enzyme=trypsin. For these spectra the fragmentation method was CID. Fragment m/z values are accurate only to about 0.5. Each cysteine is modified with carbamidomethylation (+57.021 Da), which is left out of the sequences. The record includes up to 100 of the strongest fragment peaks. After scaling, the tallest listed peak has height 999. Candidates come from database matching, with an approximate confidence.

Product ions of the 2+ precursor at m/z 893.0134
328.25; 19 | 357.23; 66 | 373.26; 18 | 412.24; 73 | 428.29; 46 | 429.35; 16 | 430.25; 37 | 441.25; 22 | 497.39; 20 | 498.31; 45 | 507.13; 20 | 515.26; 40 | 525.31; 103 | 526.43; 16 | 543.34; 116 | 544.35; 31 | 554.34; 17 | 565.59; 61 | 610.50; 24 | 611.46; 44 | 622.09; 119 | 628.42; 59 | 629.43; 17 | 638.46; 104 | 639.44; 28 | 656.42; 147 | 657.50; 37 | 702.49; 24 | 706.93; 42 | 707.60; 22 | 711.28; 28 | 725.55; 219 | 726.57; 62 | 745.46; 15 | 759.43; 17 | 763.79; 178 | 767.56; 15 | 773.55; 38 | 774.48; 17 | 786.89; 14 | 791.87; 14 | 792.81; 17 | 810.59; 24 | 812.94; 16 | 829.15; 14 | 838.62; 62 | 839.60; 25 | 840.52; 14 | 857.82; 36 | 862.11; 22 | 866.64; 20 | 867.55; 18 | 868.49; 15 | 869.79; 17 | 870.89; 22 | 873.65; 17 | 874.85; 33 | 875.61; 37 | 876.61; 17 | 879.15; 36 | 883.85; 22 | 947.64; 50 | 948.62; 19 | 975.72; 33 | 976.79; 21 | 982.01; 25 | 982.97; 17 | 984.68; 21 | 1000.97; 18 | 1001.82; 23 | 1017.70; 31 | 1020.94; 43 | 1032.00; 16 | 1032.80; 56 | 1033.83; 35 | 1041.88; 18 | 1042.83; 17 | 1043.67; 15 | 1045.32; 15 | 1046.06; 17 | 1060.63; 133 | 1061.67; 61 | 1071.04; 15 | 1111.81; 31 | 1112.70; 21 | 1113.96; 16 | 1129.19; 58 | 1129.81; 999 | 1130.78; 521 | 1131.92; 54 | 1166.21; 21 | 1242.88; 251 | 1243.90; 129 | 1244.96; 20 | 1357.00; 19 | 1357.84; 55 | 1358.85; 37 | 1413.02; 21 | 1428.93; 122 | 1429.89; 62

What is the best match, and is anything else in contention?
SGDLGILPGHIPTVAPLK 0.99

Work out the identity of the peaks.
{"y11": 1129.81, "y11 isotope": 1130.78, "y12": 1242.88, "y7": 725.55, "y15 2+ or b16 2+": 763.79, "b7": 656.42, "b11": 1060.63, "y12 isotope": 1243.90, "b15": 1428.93, "y12 2+": 622.09, "b6": 543.34, "b7-H2O": 638.46, "b6-H2O": 525.31, "b5-H2O": 412.24, "y3": 357.23, "y8": 838.62, "y7 isotope": 726.57, "b15 isotope": 1429.89, "b11 isotope": 1061.67, "y10": 1032.80, "b14": 1357.84, "b10": 947.64, "y4": 428.29, "y6-NH3": 611.46, "b7 isotope": 657.50, "b14 isotope": 1358.85, "b5": 430.25, "y10 isotope": 1033.83, "y9": 975.72, "b6 isotope": 544.35, "y11-H2O": 1111.81, "y8 isotope": 839.60, "y6-H2O": 610.50, "b9": 810.59, "y14": 1413.02, "y9 isotope": 976.79, "b10 isotope": 948.62, "y4 isotope": 429.35, "b6-H2O isotope": 526.43}

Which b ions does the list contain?
b5, b6, b7, b9, b10, b11, b14 and b15.

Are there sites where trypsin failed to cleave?
Missed cleavages: none.